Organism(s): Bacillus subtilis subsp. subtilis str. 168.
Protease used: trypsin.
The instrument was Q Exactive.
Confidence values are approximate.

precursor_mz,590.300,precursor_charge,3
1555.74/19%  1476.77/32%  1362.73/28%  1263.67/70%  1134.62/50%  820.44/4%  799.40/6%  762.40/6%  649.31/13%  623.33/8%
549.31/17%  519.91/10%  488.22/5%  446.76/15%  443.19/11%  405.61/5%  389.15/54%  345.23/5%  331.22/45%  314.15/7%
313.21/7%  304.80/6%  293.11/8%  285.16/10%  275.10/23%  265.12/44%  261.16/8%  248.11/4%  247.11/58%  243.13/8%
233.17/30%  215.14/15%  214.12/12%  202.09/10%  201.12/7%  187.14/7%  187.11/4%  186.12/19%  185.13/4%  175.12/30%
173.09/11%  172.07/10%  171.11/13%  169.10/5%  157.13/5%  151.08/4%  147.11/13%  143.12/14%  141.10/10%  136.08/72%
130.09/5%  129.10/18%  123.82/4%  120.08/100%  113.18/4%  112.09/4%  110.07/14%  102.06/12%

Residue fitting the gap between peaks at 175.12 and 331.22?
The residue mass of arginine (R) is 156.10, which matches the gap of 156.10.

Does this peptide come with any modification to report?
None.

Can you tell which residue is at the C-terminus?
R (arginine).

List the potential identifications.
EYNVEIEILGYDRR [99%]

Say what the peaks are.
y1	175.12
y2	331.22
y7^2+	446.76
y9	1134.62
y10	1263.67
y11	1362.73
y12	1476.77
y13^2+	820.44
b2	293.11
y2-H2O	313.21
y5-NH3	649.31
y6-NH3	762.40
y10-H2O^2+	623.33
b2-H2O	275.10
b3-H2O	389.15
a1	102.06
a2	265.12
internal LG-CO	143.12
internal LG	171.11
internal NV-CO	186.12
internal NV	214.12
internal EI-CO	215.14
internal EI	243.13
immonium R-NH3	112.09
immonium Y	136.08

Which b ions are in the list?
b2.

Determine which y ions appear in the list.
y1, y2, y7, y9, y10, y11, y12 and y13.